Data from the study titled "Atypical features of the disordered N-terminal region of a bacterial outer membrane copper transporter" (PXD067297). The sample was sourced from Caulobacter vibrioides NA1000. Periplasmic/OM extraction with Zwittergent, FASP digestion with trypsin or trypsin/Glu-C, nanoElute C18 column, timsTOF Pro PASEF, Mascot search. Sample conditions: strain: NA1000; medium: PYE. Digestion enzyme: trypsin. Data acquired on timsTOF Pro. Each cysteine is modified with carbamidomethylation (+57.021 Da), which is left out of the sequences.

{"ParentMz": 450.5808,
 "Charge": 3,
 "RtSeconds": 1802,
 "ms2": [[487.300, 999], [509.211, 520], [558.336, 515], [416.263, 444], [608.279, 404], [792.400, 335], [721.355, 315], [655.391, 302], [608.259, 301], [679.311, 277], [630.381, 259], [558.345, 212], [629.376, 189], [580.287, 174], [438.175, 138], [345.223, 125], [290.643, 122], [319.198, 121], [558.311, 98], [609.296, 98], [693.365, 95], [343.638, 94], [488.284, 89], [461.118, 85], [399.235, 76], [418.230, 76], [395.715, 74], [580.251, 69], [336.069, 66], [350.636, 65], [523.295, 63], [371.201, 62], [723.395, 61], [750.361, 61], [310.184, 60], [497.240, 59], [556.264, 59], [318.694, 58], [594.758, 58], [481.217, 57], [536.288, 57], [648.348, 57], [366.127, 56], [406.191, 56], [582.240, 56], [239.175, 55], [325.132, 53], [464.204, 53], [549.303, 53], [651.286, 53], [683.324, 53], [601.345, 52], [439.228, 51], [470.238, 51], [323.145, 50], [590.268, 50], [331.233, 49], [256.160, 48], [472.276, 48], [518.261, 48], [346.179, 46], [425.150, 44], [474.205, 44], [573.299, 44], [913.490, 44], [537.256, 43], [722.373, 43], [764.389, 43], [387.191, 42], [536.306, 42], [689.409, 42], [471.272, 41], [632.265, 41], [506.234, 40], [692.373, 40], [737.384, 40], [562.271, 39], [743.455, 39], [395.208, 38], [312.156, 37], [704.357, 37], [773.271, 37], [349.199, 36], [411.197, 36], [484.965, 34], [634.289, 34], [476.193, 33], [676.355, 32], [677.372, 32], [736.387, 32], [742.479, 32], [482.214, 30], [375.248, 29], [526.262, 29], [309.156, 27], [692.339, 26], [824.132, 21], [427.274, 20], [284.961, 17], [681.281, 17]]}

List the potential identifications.
GGAHDAVLAAAALGR, 99%

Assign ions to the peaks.
345.223 → y3
416.263 → y4
487.300 → y5
558.336 → y6
629.376 → y7
323.145 → b4
438.175 → b5
509.211 → b6
608.279 → b7
721.355 → b8
792.400 → b9
399.235 → y4-NH3
590.268 → b7-H2O
481.217 → a6
580.287 → a7
693.365 → a8

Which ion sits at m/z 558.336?
At m/z 558.336 the ion is y6, which denotes the last 6 residues (AAALGR), charge 1+.